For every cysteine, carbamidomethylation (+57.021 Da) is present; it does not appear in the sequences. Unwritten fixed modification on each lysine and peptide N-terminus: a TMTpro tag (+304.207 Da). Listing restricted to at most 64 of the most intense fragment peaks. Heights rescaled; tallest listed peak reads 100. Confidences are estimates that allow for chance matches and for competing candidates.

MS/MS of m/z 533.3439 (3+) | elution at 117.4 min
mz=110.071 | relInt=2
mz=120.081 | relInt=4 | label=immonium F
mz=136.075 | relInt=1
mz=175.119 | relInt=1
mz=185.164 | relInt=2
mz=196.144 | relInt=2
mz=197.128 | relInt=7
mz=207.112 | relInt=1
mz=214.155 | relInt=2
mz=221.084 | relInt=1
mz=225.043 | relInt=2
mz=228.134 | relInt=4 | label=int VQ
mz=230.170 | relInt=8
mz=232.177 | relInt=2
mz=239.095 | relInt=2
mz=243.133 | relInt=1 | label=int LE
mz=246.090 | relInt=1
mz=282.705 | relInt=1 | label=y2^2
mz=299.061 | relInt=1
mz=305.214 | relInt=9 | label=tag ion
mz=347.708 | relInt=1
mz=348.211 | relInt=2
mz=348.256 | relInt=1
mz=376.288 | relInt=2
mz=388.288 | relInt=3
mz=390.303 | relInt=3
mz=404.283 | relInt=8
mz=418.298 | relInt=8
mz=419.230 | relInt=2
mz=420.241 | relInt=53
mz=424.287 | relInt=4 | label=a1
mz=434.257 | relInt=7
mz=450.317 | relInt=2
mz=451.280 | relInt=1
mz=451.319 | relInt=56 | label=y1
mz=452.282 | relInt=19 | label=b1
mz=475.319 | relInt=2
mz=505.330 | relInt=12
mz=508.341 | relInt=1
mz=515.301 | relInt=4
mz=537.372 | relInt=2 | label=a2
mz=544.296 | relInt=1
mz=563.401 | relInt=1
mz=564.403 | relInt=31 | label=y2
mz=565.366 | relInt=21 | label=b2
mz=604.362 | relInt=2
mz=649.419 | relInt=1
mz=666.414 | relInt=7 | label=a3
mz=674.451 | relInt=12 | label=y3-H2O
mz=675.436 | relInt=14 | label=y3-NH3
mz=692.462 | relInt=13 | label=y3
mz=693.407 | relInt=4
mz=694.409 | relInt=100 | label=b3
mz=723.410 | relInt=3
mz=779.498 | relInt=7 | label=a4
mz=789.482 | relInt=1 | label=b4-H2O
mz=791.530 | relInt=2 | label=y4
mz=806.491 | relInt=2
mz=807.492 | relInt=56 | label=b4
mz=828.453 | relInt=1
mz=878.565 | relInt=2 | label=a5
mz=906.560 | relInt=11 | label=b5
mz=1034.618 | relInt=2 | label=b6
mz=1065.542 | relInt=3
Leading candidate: FLELVQLK
P(correct): 0.99
Other candidates: none found
PTMs: only the fixed ones
Molecular formula: C64[13C]14H130N12[15N]4O18
Monoisotopic mass: 1597.0100 Da
Precursor error: -0.1 ppm
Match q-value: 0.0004
Protein match: Phosphoinositide 3-kinase regulatory subunit 4 (Pik3r4, Q8VD65)
Organism: Mus musculus
Observed mass: 1597.010 Da

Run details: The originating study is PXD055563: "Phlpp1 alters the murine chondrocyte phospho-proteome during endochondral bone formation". This sample is of Mus musculus origin. Sample conditions: material: chondrocytes; extract: total protein (unenriched); fraction: 11. Digestion enzyme: trypsin. Note that the instrument was Orbitrap Fusion Lumos.